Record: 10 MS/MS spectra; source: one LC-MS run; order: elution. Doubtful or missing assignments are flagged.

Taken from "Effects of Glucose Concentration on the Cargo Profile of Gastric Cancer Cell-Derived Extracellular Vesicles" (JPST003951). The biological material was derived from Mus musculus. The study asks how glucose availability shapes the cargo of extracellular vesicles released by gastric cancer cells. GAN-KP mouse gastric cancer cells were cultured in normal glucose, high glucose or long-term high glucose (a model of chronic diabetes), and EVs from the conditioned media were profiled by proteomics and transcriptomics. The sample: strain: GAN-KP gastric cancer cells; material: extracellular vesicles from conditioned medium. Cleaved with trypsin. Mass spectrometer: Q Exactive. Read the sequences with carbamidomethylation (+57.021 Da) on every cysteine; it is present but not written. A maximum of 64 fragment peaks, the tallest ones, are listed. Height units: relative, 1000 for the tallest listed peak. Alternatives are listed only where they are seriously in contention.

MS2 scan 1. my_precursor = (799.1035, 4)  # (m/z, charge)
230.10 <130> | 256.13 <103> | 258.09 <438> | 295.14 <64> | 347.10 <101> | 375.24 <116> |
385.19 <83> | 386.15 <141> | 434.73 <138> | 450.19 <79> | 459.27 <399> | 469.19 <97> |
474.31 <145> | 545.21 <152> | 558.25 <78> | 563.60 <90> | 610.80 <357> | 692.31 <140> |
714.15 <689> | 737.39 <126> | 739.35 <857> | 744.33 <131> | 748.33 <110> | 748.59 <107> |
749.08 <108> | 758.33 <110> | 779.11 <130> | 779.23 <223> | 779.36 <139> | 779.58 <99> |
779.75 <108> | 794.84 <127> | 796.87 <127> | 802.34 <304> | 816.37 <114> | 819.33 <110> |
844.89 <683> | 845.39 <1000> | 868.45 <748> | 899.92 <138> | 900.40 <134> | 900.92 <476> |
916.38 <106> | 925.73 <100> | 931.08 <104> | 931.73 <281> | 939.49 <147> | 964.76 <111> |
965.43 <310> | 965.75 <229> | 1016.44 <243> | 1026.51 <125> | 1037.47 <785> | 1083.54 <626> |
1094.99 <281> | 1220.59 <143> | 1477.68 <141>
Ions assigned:
845.39  y15^2 isotope
739.35  y13^2
1037.47  y18^2
868.45  y7
844.89  y15^2
1083.54  y10
258.09  PC internal
610.80  y11^2
939.49  y8
474.31  y4
1220.59  y11
1477.68  y13
386.15  PCQ internal
434.73  y7^2
899.92  y16-H2O^2
900.40  y16-NH3^2
230.10  PC-CO internal
794.84  precursor-NH3^4
1026.51  y9
375.24  y3
964.76  y25^3
931.08  y24^3
347.10  CAD internal
469.19  PNPC internal
563.60  y15^3
385.19  b4-H2O
Best candidate: FGPTCADEKNPCQPNPCHGSAPCHVLSR
Probability correct: 90%
Not ruled out: n/a

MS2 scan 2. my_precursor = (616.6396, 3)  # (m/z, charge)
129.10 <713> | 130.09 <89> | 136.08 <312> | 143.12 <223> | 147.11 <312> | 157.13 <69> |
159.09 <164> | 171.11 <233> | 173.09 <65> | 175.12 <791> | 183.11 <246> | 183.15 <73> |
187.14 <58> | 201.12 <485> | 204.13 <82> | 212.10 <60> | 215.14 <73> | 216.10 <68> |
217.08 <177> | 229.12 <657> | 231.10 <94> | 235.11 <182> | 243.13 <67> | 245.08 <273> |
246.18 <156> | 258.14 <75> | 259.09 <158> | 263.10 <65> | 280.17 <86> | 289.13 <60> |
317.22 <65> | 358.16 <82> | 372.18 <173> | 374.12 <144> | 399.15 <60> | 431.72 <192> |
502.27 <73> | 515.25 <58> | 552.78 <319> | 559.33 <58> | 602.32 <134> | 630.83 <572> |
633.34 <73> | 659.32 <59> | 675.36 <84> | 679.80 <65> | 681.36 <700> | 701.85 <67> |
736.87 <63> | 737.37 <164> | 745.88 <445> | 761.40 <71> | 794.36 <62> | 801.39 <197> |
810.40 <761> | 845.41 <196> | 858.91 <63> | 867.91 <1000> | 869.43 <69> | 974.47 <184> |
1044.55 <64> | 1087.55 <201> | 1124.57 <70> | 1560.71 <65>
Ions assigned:
867.91  y15^2
175.12  y1
810.40  y14^2
681.36  y12^2
229.12  b2
630.83  y11^2
201.12  a2
745.88  y13^2
552.78  y9^2
245.08  DE internal
1087.55  y9-NH3
801.39  y14-H2O^2
845.41  y7-NH3
431.72  y7^2
974.47  y8-NH3
217.08  DE-CO internal
737.37  y13-NH3^2
259.09  EE internal
374.12  DEE internal
602.32  y10^2
231.10  ET internal
280.17  y4^2
358.16  b3
258.14  TGV internal
215.14  IE-CO internal
761.40  y6
243.13  IE internal
858.91  y15-H2O^2
736.87  y13-H2O^2
559.33  y4
Best candidate: IDEETGVIETSDRLDR
Probability correct: 99%
Not ruled out: n/a

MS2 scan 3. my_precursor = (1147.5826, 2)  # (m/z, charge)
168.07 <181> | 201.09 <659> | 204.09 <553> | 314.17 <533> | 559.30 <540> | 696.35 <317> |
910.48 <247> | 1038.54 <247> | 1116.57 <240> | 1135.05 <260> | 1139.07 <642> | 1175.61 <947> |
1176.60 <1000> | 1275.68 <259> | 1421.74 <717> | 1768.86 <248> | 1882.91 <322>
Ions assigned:
1175.61  y10
1421.74  y12
201.09  b2
1139.07  precursor-NH3^2
559.30  y5
314.17  b3
696.35  y6
1038.54  y9
910.48  y8
Best candidate: EAIVNSCVFVHQTLHQANAR
Probability correct: 90%
Not ruled out: n/a

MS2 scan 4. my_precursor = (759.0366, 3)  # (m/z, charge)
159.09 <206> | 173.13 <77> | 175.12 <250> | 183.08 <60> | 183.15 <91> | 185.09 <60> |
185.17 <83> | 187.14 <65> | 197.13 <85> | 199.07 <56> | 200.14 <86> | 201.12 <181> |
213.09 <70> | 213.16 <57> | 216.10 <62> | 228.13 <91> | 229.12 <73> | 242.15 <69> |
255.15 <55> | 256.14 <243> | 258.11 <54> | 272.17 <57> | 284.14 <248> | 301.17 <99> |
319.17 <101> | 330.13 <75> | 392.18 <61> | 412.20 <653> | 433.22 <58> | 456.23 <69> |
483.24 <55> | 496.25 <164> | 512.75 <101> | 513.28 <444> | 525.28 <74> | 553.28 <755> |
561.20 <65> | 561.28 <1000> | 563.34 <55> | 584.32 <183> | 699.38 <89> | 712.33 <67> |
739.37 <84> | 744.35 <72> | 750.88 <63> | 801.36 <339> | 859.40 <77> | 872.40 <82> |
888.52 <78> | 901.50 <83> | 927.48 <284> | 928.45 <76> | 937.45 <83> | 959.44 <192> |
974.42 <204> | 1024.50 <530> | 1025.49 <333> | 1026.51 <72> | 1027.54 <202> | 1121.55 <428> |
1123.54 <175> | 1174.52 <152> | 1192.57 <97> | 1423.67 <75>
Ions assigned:
561.28  y10^2
553.28  y5
412.20  y7-NH3^2
1024.50  y9
1121.55  y10
175.12  y1
284.14  PW internal
256.14  PW-CO internal
159.09  immonium W
512.75  y9^2
319.17  y3
301.17  y3-H2O
739.37  y6
525.28  PWQI internal
242.15  QI internal
456.23  y4
185.09  PS internal
183.08  b2-H2O
483.24  APWQ internal
258.11  QE internal
Best candidate: EAPWQIQETAPPSTWPHSGR
Probability correct: 90%
Not ruled out: n/a

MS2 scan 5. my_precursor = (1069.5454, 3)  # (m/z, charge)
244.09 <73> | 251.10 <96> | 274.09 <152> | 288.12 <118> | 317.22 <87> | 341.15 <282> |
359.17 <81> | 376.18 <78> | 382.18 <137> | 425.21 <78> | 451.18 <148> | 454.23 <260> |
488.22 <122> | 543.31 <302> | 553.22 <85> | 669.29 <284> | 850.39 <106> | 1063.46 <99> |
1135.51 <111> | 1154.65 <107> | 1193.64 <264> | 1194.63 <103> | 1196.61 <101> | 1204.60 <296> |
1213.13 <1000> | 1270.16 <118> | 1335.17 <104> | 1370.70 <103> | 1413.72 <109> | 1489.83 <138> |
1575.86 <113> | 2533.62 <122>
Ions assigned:
1213.13  y22^2
543.31  y5
1204.60  y22-NH3^2
669.29  b6
341.15  PEN internal
1193.64  y11
454.23  IPEN internal
451.18  YSAE internal
382.18  b3
1575.86  y15
1196.61  b21^2
251.10  YS internal
317.22  y3
244.09  EN internal
Best candidate: AFYSAEIPENIQMHSPVVHIQANSPEGLK
Probability correct: 90%
Not ruled out: n/a

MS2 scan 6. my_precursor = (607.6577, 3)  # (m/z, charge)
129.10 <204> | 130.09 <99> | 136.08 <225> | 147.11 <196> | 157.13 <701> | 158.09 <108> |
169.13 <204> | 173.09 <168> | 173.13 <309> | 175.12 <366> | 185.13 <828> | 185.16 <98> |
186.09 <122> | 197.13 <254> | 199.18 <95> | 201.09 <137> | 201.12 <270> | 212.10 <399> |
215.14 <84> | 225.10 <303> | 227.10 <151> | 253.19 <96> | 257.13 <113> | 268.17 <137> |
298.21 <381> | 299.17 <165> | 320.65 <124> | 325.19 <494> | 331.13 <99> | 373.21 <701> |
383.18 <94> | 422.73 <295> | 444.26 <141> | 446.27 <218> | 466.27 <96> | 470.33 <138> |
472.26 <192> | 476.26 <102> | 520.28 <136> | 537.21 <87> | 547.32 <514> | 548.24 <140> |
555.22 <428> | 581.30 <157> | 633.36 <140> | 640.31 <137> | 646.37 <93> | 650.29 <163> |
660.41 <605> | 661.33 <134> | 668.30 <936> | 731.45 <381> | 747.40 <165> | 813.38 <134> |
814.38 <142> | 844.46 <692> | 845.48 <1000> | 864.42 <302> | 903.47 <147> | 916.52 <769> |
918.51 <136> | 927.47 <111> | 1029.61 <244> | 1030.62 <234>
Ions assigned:
668.30  b6
373.21  y3
844.46  y7
325.19  IPN internal
555.22  b5
225.10  b2
864.42  b8
422.73  y7^2
129.10  y1-H2O
147.11  y1
472.26  PNLF internal
747.40  y6
650.29  b6-H2O
633.36  y5
640.31  a6
520.28  y4
331.13  SQD internal
130.09  y1-NH3
383.18  b7^2
537.21  b5-H2O
Best candidate: SHSQDIPVIPNLFPEK
Probability correct: 99%
Not ruled out: n/a

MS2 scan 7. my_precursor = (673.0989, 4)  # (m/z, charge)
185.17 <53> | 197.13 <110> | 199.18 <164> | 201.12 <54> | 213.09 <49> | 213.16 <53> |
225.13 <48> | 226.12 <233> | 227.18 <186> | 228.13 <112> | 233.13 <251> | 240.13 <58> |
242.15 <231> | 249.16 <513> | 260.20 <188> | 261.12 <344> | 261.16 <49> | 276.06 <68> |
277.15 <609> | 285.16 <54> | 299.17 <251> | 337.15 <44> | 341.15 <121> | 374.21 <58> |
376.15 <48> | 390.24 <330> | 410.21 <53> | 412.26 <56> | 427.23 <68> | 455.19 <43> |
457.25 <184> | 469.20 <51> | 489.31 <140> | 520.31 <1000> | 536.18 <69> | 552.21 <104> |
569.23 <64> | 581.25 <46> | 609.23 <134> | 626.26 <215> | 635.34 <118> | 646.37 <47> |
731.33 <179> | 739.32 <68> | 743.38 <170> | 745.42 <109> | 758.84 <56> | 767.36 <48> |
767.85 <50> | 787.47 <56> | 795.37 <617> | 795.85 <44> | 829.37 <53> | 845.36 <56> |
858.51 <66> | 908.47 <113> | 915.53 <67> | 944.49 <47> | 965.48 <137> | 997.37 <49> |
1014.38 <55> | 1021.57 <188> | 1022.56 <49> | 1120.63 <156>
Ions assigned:
520.31  y4
795.37  y6
277.15  b2
249.16  a2
261.12  PY internal
390.24  b3
233.13  PY-CO internal
299.17  QGL internal
226.12  QP internal
242.15  LQ internal
626.26  PQDNNG internal
260.20  y2
489.31  b4
965.48  y8
341.15  PQD internal
635.34  y5
228.13  VQ internal
536.18  CDPY internal
276.06  CD internal
427.23  QGLQ internal
915.53  b8
374.21  PYI internal
787.47  b7
758.84  y13-NH3^2
412.26  GLQL internal
285.16  VQG internal
213.16  IV internal
185.17  IV-CO internal
469.20  QPQD internal
767.85  y13^2 isotope
213.09  DP internal
767.36  y13^2
376.15  DPY internal
455.19  PQDN internal
Best candidate: IYIVQGLQLQPQDNNGLCDPYIK
Probability correct: 99%
Not ruled out: n/a

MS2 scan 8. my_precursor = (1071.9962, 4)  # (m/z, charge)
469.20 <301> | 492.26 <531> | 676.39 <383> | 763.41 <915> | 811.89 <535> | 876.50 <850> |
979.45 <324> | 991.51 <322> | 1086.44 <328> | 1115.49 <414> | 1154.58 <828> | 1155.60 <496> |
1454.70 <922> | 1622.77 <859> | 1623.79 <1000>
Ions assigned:
1623.79  y15 isotope
1454.70  y13
763.41  y7
1622.77  y15
876.50  y8
1154.58  y10
811.89  y15^2
492.26  y4
676.39  y6
1086.44  b9-NH3
991.51  y9
469.20  PAGNE internal
Best candidate: NTYFEFETALACTPSLVDCQVTDPAGNEYDLSALSMVR
Probability correct: 60%
Not ruled out: n/a

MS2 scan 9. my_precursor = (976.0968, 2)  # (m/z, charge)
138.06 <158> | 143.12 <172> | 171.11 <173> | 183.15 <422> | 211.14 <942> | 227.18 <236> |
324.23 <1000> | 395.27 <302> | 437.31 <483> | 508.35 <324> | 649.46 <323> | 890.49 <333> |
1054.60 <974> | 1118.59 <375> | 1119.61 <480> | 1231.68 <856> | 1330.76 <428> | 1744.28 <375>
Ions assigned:
324.23  PLL internal
1054.60  y9-CH4SO
1231.68  y10
437.31  PLLL internal
1330.76  y11
1118.59  y9
508.35  b5
395.27  b4
Best candidate: LAPLLLVLTQLINM(ox)NLR
Probability correct: 90%
Not ruled out: n/a

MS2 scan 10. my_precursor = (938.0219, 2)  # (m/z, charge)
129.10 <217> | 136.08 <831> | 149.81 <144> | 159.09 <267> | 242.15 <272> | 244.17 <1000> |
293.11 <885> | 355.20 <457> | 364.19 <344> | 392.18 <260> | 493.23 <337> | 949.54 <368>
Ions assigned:
244.17  y2
293.11  YE internal
136.08  immonium Y
355.20  y3-H2O
364.19  b3
493.23  b4
242.15  QL internal
392.18  YEV internal
129.10  y1-H2O
Best candidate: SIYEVAMQLLQILEPK
Probability correct: 60%
Not ruled out: n/a